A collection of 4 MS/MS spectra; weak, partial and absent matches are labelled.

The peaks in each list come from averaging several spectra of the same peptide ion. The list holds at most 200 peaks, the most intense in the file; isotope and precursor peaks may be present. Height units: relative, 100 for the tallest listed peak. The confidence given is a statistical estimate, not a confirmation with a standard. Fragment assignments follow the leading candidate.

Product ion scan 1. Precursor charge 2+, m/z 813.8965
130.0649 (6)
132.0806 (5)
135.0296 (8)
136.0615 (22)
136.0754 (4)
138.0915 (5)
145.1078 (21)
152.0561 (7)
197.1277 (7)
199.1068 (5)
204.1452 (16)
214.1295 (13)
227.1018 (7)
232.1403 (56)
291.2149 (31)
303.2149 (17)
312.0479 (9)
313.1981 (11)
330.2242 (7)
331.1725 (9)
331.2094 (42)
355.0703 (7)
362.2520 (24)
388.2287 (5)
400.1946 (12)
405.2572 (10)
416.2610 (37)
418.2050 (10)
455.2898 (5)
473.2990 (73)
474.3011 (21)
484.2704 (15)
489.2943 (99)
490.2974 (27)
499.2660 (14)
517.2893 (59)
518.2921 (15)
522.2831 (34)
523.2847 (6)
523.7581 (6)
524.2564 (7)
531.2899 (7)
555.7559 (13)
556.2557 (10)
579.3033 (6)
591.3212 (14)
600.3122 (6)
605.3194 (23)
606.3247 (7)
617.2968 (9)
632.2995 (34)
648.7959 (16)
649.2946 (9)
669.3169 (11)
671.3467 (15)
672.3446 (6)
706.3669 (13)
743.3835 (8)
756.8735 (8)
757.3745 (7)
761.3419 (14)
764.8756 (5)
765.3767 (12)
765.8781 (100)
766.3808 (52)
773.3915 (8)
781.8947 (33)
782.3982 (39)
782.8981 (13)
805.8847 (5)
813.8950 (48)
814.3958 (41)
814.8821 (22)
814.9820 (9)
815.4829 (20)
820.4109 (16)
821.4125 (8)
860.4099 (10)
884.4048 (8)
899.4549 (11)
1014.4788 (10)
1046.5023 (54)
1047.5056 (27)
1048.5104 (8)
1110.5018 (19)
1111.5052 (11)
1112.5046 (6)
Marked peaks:
m/z 489.29: a3
m/z 517.29: b3
m/z 232.14: b1
m/z 1046.50: y8-CH4SO
m/z 813.90: precursor²⁺
m/z 331.21: b2
m/z 814.40: precursor²⁺ isotope
m/z 782.40: precursor-CH4SO²⁺ isotope
m/z 522.28: y3
m/z 781.89: precursor-CH4SO²⁺
m/z 291.21: y1
m/z 490.30: a3 isotope
m/z 1047.51: y8-CH4SO isotope
m/z 362.25: y2
m/z 605.32: y4-CH4SO
m/z 145.11: whole tag
m/z 1110.50: y8
m/z 303.21: a2
m/z 648.80: y9²⁺
m/z 820.41: y6-CH4SO
m/z 204.15: a1
m/z 518.29: b3 isotope
m/z 555.76: y8²⁺
m/z 782.90: precursor-CH4SO²⁺ 2nd isotope
m/z 706.37: y5-CH4SO
m/z 669.32: y4
m/z 1111.51: y8 isotope
m/z 313.20: b2-H2O
m/z 556.26: y8²⁺ isotope
m/z 649.29: y9²⁺ isotope
m/z 821.41: y6-CH4SO isotope
m/z 884.40: y6
m/z 743.38: b5
m/z 1048.51: y8-CH4SO 2nd isotope
m/z 524.26: y8-CH4SO²⁺ isotope
m/z 606.32: y4-CH4SO isotope
m/z 1112.50: y8 2nd isotope
m/z 523.28: y3 isotope
m/z 523.76: y8-CH4SO²⁺
ID: (itraq4)-SVWPENTM(ox)C(cam)AK(itraq4) (prob. 99%)
Modifications: an iTRAQ 4-plex tag on the N-terminus, oxidation on M8, carbamidomethylation on C9 and an iTRAQ 4-plex tag on K11 | Formula: C64[13C]6H111N17[15N]2O21S2 | Backbone bonds with an ion: 8 of 10

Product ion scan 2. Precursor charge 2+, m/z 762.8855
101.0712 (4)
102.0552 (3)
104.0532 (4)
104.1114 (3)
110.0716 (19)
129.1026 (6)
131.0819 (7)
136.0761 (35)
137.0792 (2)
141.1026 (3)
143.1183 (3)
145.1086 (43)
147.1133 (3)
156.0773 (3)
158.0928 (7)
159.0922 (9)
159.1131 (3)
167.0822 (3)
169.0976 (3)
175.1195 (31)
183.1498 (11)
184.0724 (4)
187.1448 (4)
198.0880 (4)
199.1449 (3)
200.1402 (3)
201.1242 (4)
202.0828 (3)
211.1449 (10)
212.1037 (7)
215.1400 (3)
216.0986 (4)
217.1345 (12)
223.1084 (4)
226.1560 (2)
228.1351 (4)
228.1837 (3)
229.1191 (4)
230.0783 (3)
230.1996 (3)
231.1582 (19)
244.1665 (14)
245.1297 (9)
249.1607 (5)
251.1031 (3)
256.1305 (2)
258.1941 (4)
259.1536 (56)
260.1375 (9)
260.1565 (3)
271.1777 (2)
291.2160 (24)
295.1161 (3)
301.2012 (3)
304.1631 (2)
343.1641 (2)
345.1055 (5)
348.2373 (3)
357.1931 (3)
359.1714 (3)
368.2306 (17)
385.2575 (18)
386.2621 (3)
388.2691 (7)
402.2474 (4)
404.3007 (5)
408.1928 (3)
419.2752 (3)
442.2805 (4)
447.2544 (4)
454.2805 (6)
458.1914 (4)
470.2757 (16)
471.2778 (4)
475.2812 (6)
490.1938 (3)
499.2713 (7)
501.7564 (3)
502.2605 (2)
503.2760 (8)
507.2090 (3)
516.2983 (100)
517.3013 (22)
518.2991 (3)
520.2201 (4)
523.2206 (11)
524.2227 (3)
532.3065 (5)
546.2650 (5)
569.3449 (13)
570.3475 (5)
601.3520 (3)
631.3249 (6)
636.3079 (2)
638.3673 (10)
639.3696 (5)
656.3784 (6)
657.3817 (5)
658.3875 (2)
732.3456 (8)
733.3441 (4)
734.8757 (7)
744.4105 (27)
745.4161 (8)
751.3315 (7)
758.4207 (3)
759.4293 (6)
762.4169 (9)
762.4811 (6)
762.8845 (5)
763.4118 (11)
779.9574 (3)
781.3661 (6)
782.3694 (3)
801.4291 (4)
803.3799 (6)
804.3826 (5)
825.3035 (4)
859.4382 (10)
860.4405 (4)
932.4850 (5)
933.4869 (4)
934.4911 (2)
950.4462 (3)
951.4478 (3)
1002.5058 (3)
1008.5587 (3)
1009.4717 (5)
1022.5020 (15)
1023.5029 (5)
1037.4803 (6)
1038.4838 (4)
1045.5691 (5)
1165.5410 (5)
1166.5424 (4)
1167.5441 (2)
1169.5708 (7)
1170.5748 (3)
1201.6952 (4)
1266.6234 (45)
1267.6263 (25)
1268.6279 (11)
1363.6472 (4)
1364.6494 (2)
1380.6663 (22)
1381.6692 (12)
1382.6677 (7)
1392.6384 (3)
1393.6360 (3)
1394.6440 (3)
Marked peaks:
m/z 516.30: y4
m/z 259.15: b1
m/z 1266.62: y10
m/z 145.11: whole tag
m/z 136.08: Y immonium
m/z 175.12: y1
m/z 744.41: y6
m/z 1267.63: y10 isotope
m/z 517.30: y4 isotope
m/z 231.16: a1
m/z 385.26: y3
m/z 368.23: y3-NH3
m/z 1022.50: y8
m/z 217.13: internal-PF-CO
m/z 183.15: internal-PI-CO
m/z 523.22: internal-PFYD
m/z 1268.63: y10 2nd isotope
m/z 211.14: internal-PI
m/z 859.44: y7
m/z 245.13: internal-PF
m/z 503.28: b3
m/z 745.42: y6 isotope
m/z 1169.57: y9
m/z 158.09: y1-NH3
m/z 499.27: y4-NH3
m/z 751.33: internal-PFYDID
m/z 631.32: y5
m/z 475.28: a3
m/z 781.37: b5
m/z 1009.47: b7
m/z 1023.50: y8 isotope
m/z 762.88: precursor²⁺
m/z 104.05: M immonium
m/z 860.44: y7 isotope
m/z 201.12: internal-DI-CO
m/z 229.12: internal-DI
m/z 1170.57: y9 isotope
m/z 518.30: y4 2nd isotope
m/z 260.16: b1 isotope
m/z 408.19: internal-PFY
m/z 386.26: y3 isotope
m/z 524.22: internal-PFYD isotope
m/z 782.37: b5 isotope
m/z 507.21: internal-YDID
m/z 636.31: internal-PFYDI
m/z 137.08: Y immonium isotope
m/z 271.18: y2-NH3
ID: (itraq4)-NPFYDIDMPIR (prob. 99%)
Modifications: an iTRAQ 4-plex tag on the N-terminus | Formula: C67[13C]3H105N16[15N]O19S | Backbone bonds with an ion: 9 of 10

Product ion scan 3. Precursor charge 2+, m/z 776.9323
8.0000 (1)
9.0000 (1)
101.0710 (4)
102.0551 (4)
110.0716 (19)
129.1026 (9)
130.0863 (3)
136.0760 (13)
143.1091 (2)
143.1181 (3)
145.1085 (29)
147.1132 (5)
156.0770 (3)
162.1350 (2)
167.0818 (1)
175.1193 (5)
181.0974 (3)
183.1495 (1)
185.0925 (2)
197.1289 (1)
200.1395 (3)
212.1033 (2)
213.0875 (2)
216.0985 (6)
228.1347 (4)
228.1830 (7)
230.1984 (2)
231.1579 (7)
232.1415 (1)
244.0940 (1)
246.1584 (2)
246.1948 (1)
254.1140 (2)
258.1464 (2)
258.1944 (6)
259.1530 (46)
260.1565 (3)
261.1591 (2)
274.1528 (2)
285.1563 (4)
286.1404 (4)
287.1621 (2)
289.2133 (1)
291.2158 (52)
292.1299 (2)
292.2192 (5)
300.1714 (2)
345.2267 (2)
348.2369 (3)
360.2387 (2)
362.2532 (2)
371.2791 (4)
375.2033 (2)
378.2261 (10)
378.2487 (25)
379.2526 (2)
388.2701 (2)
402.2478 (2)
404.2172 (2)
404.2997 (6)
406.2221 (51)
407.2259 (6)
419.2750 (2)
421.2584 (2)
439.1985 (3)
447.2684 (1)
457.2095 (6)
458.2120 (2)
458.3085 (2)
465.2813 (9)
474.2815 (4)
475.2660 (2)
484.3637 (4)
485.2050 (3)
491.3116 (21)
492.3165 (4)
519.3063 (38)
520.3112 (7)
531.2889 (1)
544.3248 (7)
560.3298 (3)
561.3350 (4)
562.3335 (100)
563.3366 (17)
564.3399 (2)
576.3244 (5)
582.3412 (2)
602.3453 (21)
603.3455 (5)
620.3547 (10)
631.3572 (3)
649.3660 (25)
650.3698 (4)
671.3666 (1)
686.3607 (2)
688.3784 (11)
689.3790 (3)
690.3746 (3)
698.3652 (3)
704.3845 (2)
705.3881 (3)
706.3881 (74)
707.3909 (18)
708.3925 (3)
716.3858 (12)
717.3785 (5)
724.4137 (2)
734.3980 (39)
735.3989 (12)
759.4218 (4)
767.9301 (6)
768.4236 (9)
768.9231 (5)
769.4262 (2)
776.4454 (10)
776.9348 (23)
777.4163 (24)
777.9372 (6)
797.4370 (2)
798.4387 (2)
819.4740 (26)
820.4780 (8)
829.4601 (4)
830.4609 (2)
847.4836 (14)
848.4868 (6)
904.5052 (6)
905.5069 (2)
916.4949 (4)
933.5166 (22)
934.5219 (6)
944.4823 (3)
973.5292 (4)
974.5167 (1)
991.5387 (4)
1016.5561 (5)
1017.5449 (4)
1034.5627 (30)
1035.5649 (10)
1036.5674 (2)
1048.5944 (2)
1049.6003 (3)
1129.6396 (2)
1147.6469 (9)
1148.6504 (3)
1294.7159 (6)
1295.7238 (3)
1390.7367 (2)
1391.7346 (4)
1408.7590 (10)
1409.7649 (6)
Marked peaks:
m/z 562.33: y4
m/z 706.39: y6
m/z 291.22: y1
m/z 406.22: b2
m/z 259.15: b1
m/z 734.40: b5
m/z 519.31: b3
m/z 1034.56: y9
m/z 145.11: whole tag
m/z 819.47: y7
m/z 378.25: y2
m/z 649.37: y5
m/z 776.93: precursor²⁺
m/z 933.52: y8
m/z 491.31: a3
m/z 602.35: b4-H2O
m/z 707.39: y6 isotope
m/z 563.34: y4 isotope
m/z 847.48: b6
m/z 716.39: b5-H2O
m/z 735.40: b5 isotope
m/z 688.38: y6-H2O
m/z 378.23: a2
m/z 1035.56: y9 isotope
m/z 620.35: b4
m/z 465.28: y3
m/z 768.42: precursor-NH3²⁺
m/z 1147.65: y10
m/z 820.48: y7 isotope
m/z 520.31: b3 isotope
m/z 231.16: a1
m/z 544.32: y4-H2O
m/z 407.23: b2 isotope
m/z 934.52: y8 isotope
m/z 767.93: precursor-H2O²⁺
m/z 216.10: internal-TN
m/z 848.49: b6 isotope
m/z 904.51: b7
m/z 1294.72: y11
m/z 292.22: y1 isotope
m/z 717.38: b5-NH3
m/z 1016.56: y9-H2O
m/z 768.92: precursor-NH3²⁺ isotope
m/z 603.35: b4-H2O isotope
m/z 650.37: y5 isotope
m/z 1017.54: y9-NH3
m/z 285.16: internal-NIG
m/z 228.13: internal-NI
m/z 991.54: b8
m/z 973.53: b8-H2O
m/z 916.49: y8-NH3
m/z 492.32: a3 isotope
m/z 689.38: y6-H2O isotope
m/z 1148.65: y10 isotope
m/z 631.36: y5-H2O
m/z 260.16: b1 isotope
m/z 708.39: y6 2nd isotope
m/z 200.14: internal-NI-CO
m/z 1295.72: y11 isotope
m/z 360.24: y2-H2O
m/z 769.43: precursor-NH3²⁺ 2nd isotope
m/z 905.51: b7 isotope
m/z 185.09: internal-SP
m/z 1036.57: y9 2nd isotope
m/z 261.16: internal-FL
m/z 564.34: y4 2nd isotope
m/z 1129.64: y10-H2O
m/z 258.15: internal-IGS
m/z 379.25: y2 isotope
m/z 974.52: b8-NH3
m/z 167.08: internal-SP-H2O
m/z 447.27: y3-H2O
ID: (itraq4)-NFLTNIGSPSSK(itraq4) (prob. 99%)
Modifications: an iTRAQ 4-plex tag on the N-terminus and an iTRAQ 4-plex tag on K12 | Formula: C63[13C]6H113N17[15N]2O21 | Backbone bonds with an ion: 11 of 11

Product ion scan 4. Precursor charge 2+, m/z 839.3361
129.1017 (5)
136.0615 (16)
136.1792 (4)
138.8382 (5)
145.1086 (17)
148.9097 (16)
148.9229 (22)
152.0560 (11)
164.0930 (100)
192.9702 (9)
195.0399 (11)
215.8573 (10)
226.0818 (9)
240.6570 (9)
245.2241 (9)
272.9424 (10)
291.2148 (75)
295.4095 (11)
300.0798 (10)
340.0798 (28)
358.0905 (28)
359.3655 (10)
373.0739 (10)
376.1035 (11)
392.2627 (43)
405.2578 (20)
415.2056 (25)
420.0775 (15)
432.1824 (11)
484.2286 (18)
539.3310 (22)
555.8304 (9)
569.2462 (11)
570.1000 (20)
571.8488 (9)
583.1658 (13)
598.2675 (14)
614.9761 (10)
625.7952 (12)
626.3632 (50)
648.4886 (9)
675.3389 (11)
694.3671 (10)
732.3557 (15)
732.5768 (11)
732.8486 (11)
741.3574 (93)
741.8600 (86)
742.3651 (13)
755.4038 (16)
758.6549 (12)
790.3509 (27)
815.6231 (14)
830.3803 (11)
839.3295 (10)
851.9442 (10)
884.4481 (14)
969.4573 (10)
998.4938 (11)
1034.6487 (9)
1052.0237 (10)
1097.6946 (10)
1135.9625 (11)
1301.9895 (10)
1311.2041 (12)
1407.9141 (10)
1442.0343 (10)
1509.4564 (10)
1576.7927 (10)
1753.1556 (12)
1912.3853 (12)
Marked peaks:
m/z 291.21: y1
m/z 626.36: y4
m/z 392.26: y2
m/z 790.35: precursor-H3PO4²⁺
m/z 415.21: b3-H3PO4
m/z 539.33: y3
m/z 145.11: whole tag
m/z 755.40: y5
m/z 884.45: y6
m/z 998.49: y7
m/z 839.33: precursor²⁺
ID: (itraq4)-SNS(ph)S(ph)NEESFTK(itraq4) (prob. 60%); else (itraq4)-S(ph)NSS(ph)NEESFTK(itraq4) (prob. 40%)
The site of the modification is ambiguous.

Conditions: Derived from Plasmodium falciparum. Fragmentation type: HCD.